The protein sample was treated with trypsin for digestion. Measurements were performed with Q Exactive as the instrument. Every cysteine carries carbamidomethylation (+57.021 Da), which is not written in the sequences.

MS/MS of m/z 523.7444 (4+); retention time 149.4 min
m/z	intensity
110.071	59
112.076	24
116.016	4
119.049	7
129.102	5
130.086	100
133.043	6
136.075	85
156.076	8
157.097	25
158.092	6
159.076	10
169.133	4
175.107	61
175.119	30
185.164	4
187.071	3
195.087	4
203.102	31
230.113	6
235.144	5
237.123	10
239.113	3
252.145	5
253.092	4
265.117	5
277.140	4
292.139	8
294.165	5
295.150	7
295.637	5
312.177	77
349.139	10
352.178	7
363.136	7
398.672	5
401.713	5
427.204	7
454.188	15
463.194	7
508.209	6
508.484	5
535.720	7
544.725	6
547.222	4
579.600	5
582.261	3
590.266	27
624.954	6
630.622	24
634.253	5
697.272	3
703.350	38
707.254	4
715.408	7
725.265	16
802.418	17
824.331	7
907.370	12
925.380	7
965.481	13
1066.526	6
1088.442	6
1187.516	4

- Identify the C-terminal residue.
  Arginine (R)

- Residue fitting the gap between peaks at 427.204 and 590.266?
  That is a gap of 163.062, so it matches tyrosine (Y) (residue mass 163.063).

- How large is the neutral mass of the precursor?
  2090.948 Da, where the mass equals 4 times (m/z − 1.00728).

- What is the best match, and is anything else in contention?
  TTPGHTDGCVTYVLYDHR 99%

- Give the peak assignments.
  - Imm-H, 110.07
- Imm-C(cam), 133.04
- Imm-Y, 136.08
- y1-NH3+, 158.09
- a2+, 175.11
- y1+, 175.12
- int GH, 195.09
- b2+, 203.10
- int TY-CO, 237.12
- int HT, 239.11
- int DH, 253.09
- int TY, 265.12
- int PGH, 292.14
- y2-H2O+, 294.17
- y2-NH3+, 295.15
- y4++, 295.64
- y2+, 312.18
- y5++, 352.18
- y6++, 401.71
- y3+, 427.20
- y4+, 590.27
- y16+++, 630.62
- y5+, 703.35
- y6+, 802.42
- y7+, 965.48
- y8+, 1066.53

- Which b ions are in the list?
  b2.

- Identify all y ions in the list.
  y1, y2, y3, y4, y5, y6, y7, y8 and y16.

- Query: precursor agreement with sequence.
  The calculated m/z comes out at 523.7443, for an error of +0.2 ppm.

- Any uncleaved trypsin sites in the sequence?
  There are none.